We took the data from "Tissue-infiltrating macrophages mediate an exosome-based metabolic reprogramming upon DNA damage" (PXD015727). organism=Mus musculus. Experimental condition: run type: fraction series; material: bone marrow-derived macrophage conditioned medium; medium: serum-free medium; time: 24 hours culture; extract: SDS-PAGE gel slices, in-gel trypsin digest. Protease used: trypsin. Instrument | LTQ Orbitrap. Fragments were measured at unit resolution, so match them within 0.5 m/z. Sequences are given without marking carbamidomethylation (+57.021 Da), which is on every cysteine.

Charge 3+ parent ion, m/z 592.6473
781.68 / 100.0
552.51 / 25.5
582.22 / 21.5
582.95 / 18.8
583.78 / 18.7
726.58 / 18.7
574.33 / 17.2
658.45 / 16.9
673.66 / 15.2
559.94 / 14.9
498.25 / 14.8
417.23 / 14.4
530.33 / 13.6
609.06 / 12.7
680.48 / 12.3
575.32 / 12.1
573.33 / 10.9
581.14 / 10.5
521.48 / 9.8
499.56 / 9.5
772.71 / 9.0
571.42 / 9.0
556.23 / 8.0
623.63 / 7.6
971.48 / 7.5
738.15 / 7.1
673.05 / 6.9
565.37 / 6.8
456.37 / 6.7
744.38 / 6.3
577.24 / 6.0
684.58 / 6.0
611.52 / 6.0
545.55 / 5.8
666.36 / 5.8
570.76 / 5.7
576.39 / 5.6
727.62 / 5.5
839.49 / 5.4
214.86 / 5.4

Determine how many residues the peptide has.
Number of residues: 15.

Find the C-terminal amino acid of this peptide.
R = arginine.

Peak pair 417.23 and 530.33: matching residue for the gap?
The separation is 113.10, consistent with leucine or isoleucine (L/I) at residue mass 113.08.

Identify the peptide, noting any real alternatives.
- DVSEELGKLFQIQNR, very high, 99%

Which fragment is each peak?
y3 417.23, y4 530.33, y5 658.45, y9++ 552.51, y10++ 609.06, y11++ 673.66, y12++ 738.15, y13++ 781.68, y13+++ 521.48, b9 971.48, b10++ 559.94, b12++ 680.48, b13++ 744.38

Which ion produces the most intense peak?
What appears at m/z 781.68 is y13++, namely the last 13 residues (SEELGKLFQIQNR), charge 2+.

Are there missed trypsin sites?
1, namely after K8.

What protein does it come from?
Antiviral innate immune response receptor RIG-I (Rigi, Q6Q899), residues 489 to 503.

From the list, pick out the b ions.
b9, b10, b12 and b13.